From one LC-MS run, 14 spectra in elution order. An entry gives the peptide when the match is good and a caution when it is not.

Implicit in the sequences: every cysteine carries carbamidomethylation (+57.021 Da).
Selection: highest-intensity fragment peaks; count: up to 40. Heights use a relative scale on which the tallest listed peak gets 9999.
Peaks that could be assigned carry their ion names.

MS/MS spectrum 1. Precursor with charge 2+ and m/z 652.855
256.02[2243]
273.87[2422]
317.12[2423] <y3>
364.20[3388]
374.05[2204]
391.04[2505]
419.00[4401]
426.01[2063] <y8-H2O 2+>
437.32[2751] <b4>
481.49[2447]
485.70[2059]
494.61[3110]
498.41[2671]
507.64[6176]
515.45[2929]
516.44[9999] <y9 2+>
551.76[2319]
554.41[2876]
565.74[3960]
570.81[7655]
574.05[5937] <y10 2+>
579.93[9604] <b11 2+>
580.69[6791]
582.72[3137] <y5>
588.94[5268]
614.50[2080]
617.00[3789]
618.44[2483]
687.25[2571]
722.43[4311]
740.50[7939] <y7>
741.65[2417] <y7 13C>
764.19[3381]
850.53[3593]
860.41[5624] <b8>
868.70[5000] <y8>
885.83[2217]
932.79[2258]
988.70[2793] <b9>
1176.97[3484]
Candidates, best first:
1) ASDYKSAHKGLK (prob. 99%)
Calculated mass: 1303.6884 Da

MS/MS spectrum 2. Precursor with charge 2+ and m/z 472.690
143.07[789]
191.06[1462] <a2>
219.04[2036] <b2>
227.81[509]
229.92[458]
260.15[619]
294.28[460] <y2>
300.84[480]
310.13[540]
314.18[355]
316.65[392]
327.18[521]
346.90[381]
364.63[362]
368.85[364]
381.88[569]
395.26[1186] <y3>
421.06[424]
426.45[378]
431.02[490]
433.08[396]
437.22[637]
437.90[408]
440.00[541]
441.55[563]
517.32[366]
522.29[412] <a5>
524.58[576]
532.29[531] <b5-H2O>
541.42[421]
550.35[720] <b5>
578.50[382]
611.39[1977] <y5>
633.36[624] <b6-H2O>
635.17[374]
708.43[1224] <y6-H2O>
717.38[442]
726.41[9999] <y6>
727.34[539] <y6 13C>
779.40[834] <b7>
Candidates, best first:
1) SMDSETKM(ox) (prob. 99%)
Calculated mass: 943.3627 Da

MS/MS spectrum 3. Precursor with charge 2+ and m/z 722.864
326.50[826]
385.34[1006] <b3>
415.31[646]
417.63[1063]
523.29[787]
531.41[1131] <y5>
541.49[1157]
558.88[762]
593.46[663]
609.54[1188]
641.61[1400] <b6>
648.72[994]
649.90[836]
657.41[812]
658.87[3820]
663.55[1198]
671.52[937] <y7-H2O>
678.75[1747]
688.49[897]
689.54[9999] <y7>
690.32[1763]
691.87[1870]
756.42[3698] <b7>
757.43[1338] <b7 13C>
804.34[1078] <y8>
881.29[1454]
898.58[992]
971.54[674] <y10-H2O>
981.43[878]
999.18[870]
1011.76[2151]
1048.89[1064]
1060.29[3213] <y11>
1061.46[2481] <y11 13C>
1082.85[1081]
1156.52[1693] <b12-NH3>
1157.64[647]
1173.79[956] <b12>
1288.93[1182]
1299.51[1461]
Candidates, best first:
1) IRDAANDSASTAPR (prob. 90%)
Calculated mass: 1443.7066 Da

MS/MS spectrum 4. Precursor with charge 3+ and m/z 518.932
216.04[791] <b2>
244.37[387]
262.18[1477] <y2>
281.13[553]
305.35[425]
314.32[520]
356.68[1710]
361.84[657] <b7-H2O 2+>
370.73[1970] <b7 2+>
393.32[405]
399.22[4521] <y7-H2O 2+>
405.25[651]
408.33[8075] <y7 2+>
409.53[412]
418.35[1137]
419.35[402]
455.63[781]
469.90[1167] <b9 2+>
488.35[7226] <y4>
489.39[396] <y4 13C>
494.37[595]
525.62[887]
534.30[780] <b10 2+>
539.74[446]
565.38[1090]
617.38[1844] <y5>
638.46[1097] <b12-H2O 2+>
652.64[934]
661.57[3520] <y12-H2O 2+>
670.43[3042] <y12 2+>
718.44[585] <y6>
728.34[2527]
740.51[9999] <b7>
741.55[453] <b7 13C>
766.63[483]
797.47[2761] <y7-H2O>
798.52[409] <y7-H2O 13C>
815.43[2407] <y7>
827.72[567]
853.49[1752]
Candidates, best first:
1) SQDKAPLPTEPESR (prob. 99%)
Calculated mass: 1553.7686 Da

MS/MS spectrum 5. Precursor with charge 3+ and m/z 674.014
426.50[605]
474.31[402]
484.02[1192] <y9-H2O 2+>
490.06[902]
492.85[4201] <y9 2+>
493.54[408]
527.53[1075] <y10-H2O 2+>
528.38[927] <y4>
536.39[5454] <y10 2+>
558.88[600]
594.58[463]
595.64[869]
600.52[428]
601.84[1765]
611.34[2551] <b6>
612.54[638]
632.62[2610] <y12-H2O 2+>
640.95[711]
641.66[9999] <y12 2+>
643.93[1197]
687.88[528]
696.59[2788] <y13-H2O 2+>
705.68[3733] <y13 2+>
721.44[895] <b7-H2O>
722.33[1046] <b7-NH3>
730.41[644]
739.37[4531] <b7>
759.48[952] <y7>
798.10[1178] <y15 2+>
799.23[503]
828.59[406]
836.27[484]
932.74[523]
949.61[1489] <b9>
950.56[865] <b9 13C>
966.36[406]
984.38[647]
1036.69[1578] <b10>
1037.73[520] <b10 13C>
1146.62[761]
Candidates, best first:
1) LSPQGQQPLSPQSGSPQQR (prob. 90%)
Calculated mass: 2019.0134 Da

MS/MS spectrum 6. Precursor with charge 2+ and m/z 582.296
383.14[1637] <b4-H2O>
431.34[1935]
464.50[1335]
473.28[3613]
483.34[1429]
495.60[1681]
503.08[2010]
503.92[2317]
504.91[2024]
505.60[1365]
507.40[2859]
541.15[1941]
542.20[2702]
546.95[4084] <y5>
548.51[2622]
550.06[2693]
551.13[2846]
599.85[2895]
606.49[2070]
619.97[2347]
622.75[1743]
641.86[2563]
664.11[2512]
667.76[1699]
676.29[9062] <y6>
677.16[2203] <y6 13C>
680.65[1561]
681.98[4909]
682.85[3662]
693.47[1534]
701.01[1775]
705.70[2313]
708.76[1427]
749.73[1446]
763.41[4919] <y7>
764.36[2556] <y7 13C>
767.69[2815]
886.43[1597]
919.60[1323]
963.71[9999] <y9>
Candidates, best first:
1) SLSLSEESPSK (prob. 90%)
Calculated mass: 1162.5717 Da

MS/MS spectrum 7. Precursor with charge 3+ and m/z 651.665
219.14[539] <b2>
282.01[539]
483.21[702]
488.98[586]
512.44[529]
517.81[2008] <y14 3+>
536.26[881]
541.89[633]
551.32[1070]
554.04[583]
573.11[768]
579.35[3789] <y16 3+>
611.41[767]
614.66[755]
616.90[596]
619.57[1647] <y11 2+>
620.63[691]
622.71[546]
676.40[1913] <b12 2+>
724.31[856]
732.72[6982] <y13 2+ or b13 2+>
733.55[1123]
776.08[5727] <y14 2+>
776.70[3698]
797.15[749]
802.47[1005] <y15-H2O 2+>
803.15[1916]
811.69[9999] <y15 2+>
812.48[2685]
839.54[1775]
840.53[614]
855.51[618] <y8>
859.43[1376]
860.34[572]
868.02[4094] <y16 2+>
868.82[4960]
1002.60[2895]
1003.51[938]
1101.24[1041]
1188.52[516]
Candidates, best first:
1) AFLASPEHMNRPINGNGK (prob. 90%)
Calculated mass: 1951.9687 Da

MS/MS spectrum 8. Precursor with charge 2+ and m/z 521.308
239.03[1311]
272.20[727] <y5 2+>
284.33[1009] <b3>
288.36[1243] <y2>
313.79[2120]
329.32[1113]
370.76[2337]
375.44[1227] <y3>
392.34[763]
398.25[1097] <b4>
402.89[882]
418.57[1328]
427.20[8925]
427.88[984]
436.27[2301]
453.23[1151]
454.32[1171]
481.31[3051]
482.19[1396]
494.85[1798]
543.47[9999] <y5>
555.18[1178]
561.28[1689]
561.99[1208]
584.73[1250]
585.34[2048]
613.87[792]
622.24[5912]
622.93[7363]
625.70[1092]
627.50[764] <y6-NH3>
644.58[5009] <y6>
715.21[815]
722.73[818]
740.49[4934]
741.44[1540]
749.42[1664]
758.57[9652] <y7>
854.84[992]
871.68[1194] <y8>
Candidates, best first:
1) GLLNTPASLR (prob. 99%)
Calculated mass: 1040.5978 Da

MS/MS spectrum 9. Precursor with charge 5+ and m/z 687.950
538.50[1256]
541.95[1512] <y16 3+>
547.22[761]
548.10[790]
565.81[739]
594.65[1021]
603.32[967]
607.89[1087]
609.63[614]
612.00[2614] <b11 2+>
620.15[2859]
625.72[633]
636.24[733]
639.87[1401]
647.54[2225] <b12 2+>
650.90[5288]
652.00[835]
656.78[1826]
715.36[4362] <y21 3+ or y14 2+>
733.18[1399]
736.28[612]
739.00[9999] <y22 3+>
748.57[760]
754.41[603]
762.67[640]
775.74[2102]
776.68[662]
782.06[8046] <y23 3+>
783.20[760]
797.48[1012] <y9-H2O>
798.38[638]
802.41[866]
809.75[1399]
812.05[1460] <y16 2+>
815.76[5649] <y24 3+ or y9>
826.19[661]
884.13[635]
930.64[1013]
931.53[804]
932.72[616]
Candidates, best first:
1) APHWTSAQLTEASAQPHPPEIKDQGGAGEGLVR (prob. 60%)
2) anything else (prob. 40%)

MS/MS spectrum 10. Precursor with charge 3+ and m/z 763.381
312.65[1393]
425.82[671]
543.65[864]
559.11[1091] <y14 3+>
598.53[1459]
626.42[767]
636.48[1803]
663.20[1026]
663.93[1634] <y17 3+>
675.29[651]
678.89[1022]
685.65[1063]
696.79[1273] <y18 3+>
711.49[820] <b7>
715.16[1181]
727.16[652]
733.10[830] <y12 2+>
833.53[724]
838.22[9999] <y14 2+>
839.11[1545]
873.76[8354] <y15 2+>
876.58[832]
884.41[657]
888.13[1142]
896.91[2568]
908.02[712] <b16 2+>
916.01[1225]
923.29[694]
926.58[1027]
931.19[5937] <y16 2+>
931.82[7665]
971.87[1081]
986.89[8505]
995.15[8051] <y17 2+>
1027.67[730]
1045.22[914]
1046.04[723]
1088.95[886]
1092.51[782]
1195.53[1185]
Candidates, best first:
1) SLVQDAPLSDCTERIEGLER (prob. 90%)
Calculated mass: 2287.1114 Da

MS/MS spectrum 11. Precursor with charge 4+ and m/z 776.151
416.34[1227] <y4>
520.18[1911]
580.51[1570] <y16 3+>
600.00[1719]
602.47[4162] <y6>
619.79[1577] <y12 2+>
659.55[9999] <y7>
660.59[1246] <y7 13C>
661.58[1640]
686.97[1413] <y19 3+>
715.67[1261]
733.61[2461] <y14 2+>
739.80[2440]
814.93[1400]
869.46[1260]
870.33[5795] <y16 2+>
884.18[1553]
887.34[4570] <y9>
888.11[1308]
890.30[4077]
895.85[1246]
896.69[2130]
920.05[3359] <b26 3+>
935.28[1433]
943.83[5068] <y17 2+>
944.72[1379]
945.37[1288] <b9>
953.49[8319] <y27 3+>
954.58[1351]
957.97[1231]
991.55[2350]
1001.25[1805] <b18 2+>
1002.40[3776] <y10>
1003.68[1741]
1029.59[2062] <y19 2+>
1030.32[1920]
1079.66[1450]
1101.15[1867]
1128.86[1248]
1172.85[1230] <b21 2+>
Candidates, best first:
1) MLTAEEKAAVTAFWSKVHVDEVGGEALGR (prob. 99%)
Calculated mass: 3100.5652 Da

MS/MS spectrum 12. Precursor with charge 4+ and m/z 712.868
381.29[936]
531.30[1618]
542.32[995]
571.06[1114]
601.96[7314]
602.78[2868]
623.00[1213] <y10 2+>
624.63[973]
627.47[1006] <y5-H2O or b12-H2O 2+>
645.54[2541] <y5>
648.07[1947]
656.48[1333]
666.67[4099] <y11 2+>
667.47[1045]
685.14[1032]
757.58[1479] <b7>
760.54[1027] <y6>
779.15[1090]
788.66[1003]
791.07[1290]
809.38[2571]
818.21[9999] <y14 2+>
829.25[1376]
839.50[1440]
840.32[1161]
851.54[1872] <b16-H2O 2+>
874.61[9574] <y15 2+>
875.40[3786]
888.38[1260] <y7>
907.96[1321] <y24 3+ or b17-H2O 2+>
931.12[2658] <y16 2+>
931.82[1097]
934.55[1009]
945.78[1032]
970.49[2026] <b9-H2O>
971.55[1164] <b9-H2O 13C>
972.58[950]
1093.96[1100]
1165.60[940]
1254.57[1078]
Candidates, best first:
1) QVGNKTECALLGFVSDLKQDYHAVR (prob. 90%)
Calculated mass: 2847.4338 Da

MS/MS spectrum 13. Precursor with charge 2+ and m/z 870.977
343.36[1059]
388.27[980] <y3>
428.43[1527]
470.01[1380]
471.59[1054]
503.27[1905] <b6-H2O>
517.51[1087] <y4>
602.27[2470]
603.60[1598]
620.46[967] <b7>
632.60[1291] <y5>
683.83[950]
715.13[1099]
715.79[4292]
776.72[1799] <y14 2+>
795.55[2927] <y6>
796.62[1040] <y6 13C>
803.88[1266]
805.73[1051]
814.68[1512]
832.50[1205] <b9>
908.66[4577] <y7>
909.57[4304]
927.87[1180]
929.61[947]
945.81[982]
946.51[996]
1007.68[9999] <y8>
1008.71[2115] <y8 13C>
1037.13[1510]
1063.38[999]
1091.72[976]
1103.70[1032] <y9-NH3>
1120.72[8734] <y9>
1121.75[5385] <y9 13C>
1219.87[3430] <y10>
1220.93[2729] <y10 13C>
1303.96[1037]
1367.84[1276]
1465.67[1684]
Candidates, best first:
1) GMGGAFVLVLYDEIKK isolated at M+1 (prob. 90%)
Calculated mass: 1738.9328 Da

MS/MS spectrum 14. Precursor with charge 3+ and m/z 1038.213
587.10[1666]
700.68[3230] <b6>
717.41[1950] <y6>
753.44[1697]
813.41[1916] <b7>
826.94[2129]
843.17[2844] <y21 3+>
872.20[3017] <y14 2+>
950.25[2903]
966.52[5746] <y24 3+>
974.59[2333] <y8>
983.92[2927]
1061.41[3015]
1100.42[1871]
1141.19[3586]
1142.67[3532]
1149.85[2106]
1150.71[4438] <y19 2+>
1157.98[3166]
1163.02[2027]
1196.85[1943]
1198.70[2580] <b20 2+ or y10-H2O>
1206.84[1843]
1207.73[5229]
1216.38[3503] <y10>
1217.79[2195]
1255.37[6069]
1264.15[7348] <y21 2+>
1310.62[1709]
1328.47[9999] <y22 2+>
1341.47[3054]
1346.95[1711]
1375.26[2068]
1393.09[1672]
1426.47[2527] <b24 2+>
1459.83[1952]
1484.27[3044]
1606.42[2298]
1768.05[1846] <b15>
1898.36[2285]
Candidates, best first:
1) SELKELINNELSHFLEEIKEQEVVDK (prob. 90%)
Calculated mass: 3111.5976 Da

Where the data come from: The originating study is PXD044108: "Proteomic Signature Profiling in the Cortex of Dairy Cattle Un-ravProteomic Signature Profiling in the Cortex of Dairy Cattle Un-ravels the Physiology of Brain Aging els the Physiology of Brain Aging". Sample origin: Bos taurus. Sample conditions: material: brain cortex; health: healthy; treatment: adult (7-12 years). The peptides result from digestion with trypsin. The fragmentation method was CID, and the measurements were made on LTQ Orbitrap. Fragment m/z values are accurate only to about 0.5.